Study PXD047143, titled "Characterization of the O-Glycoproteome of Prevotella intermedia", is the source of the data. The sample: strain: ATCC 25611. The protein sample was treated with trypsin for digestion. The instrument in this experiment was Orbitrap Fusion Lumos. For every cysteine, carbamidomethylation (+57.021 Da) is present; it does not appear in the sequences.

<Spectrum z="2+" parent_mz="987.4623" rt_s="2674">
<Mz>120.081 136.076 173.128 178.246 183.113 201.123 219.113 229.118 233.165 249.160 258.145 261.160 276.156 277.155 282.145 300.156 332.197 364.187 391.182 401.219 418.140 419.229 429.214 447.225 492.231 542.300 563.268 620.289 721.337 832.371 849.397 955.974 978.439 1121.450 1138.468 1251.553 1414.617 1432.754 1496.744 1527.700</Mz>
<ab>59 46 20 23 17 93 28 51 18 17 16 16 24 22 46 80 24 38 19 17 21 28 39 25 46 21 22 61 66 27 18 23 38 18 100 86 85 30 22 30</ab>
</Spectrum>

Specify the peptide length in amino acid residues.
17 residues long.

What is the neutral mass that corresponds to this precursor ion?
First m/z − 1.00728, then × 2: 1972.910 Da.

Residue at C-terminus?
Lysine, K.

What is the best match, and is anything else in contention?
  EVAFLYLCEQTGATDEK, 0.99

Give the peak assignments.
276.156 y2 +EK, 391.182 y3 +D, 492.231 y4 +T, 563.268 y5 +A, 620.289 y6 +G, 721.337 y7 +T, 849.397 y8 +Q, 978.439 y9 +E, 1138.468 y10 +C, 1251.553 y11 +L, 1414.617 y12 +Y, 1527.700 y13 +L, 229.118 b2 +EV, 300.156 b3 +A, 447.225 b4 +F, 258.145 y2-H2O, 832.371 y8-NH3, 1121.450 y10-NH3, 282.145 b3-H2O, 429.214 b4-H2O, 542.300 b5-H2O, 201.123 a2, 419.229 a4, 219.113 int. AF, 233.165 int. FL-CO, 249.160 int. LY-CO, 261.160 int. FL, 277.155 int. LY, 332.197 int. AFL, 418.140 int. CEQ, 120.081 imm. F, 136.076 imm. Y

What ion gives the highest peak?
The peak at m/z 1138.468 is the ion y10, which here means the last 10 residues (CEQTGATDEK), charge 1+.